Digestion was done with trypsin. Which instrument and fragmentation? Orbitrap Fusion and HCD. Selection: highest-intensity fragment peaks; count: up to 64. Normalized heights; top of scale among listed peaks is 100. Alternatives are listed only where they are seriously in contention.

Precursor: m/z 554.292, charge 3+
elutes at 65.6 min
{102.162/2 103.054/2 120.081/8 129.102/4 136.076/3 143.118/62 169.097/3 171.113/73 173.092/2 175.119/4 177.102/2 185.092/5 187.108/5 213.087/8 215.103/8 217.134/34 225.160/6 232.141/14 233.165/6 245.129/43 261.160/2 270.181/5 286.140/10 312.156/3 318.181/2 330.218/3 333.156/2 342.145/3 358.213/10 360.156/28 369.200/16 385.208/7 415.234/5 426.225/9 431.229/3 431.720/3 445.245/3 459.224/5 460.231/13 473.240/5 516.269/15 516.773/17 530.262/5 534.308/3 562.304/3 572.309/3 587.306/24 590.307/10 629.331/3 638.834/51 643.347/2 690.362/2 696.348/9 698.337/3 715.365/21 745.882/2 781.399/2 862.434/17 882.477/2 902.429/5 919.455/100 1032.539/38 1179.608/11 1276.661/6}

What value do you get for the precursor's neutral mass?
It comes to 1659.854 Da, via (m/z − 1.00728) × 3.

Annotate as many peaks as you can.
{"919.46": "y8", "171.11": "b2", "143.12": "a2", "638.83": "y11 2+", "245.13": "internal PF", "1032.54": "y9", "217.13": "internal PF-CO", "360.16": "internal DPF", "587.31": "y5", "715.37": "y6", "516.77": "y9 2+", "862.43": "y7", "369.20": "y3", "516.27": "y4", "232.14": "y2", "460.23": "y8 2+", "1179.61": "y10", "590.31": "y10 2+", "286.14": "internal AVD", "358.21": "internal PFI", "696.35": "y12 2+", "120.08": "F immonium", "215.10": "internal VD", "213.09": "internal DP", "385.21": "b4", "233.17": "internal FI-CO", "1276.66": "y11", "902.43": "y8-NH3", "270.18": "b3", "187.11": "internal VD-CO", "415.23": "internal PFIG", "473.24": "internal DPFI", "185.09": "internal DP-CO", "459.22": "internal VDPF", "175.12": "y1", "312.16": "internal VDP", "698.34": "y6-NH3", "431.72": "y7 2+", "629.33": "b6", "562.30": "internal PFIGF", "745.88": "y13 2+", "261.16": "internal FI", "690.36": "internal PFIGFQ", "333.16": "internal GFQ", "781.40": "y14 2+", "318.18": "internal FIG"}

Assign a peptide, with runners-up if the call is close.
#1 VAVDPFIGFQAFHGR - high